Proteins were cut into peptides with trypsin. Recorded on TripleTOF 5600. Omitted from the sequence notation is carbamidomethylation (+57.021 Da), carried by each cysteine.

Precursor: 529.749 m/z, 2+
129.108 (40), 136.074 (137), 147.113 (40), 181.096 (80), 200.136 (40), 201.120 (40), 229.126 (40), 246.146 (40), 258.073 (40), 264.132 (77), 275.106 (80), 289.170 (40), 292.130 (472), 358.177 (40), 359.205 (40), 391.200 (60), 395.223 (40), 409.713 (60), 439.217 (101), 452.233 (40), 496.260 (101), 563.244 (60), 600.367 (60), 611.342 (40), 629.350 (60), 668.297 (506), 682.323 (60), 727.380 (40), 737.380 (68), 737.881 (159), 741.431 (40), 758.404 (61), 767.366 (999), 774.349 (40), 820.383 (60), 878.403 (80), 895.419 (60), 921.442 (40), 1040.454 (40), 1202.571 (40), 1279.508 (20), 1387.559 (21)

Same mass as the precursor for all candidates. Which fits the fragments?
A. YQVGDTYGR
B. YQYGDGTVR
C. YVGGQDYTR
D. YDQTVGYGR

The answer is YQVGDTYGR, option A. How many b and y ions match? 7 for A, 3 for B, 2 for C and 2 for D.

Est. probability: 99%
What each peak is: 496.260 [y(4)] | 668.297 [y(6)] | 767.366 [y(7)] | 895.419 [y(8)] | 292.130 [b(2)] | 391.200 [b(3)] | 563.244 [b(5)] | 878.403 [y(8)-NH3] | 439.217 [y(8)-H2O++] | 275.106 [b(2)-NH3] | 264.132 [a(2)] | 136.074 [imm(Y)]